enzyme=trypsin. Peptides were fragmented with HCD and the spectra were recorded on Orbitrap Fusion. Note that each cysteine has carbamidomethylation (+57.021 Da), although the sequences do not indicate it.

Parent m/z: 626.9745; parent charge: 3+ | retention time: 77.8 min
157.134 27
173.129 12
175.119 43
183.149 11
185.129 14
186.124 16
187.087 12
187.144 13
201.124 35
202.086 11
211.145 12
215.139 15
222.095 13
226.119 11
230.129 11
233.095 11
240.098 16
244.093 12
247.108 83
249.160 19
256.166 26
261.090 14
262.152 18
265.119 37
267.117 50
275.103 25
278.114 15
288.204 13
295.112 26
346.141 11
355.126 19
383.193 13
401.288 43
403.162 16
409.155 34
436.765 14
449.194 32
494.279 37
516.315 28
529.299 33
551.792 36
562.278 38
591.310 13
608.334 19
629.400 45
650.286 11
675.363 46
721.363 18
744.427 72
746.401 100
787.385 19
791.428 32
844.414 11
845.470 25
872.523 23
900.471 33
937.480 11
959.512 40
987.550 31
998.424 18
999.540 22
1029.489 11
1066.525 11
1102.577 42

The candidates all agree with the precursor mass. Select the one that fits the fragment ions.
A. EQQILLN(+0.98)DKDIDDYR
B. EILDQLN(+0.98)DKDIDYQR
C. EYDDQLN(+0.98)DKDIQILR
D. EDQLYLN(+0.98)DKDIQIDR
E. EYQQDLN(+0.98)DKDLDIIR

Answer: E
b and y ions matched in the spectrum: 1 for A, 2 for B, 3 for C, 1 for D and 13 for E.

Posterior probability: 99%
Ion assignments: {"y1": 175.119, "a2": 265.119, "b2-H2O": 275.103, "y2": 288.204, "y3": 401.288, "b3-H2O": 403.162, "y7 2+": 436.765, "y8 2+": 494.279, "y4": 516.315, "y9 2+": 551.792, "y10 2+": 608.334, "y5": 629.400, "y12-NH3 2+": 721.363, "y6": 744.427, "y7": 872.523, "y8": 987.550, "y9": 1102.577}